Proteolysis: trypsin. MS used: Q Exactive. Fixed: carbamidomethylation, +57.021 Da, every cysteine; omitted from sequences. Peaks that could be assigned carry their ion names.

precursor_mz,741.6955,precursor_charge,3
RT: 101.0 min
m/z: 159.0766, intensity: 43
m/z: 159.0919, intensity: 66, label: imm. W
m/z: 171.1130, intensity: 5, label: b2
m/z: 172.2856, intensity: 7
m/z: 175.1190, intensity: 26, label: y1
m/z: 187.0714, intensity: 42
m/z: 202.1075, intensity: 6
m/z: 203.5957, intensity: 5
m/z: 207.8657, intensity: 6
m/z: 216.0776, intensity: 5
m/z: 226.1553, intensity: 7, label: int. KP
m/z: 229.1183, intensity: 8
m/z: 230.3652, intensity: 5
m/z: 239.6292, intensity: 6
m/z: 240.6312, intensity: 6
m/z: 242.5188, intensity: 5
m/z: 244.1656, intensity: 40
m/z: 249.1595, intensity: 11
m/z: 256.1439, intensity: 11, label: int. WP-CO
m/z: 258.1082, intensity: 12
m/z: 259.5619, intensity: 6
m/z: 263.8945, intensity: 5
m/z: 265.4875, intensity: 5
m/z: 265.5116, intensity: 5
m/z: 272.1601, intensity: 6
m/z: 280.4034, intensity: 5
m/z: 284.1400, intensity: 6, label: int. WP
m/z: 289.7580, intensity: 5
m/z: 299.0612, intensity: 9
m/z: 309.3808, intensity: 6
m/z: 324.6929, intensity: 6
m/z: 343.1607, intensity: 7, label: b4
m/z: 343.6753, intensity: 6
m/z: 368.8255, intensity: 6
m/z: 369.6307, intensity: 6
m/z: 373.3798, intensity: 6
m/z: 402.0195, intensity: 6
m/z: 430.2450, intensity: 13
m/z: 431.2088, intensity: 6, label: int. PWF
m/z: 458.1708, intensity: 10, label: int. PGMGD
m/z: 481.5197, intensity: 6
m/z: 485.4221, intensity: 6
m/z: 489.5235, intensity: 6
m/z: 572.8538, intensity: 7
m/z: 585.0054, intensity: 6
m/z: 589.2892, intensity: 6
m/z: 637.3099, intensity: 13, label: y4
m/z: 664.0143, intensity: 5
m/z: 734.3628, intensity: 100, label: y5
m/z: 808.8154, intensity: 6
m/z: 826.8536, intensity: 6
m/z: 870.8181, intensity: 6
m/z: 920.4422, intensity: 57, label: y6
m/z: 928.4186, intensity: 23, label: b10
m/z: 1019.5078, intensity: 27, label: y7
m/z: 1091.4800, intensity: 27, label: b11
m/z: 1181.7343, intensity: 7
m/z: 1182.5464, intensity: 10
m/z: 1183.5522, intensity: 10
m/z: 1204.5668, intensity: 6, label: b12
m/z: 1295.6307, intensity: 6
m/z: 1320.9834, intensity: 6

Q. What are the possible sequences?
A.
  IGGDKPGMGDYLVWPWFER, probability 0.99

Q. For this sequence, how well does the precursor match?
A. Calculated m/z: 741.6946; error: +1.2 ppm.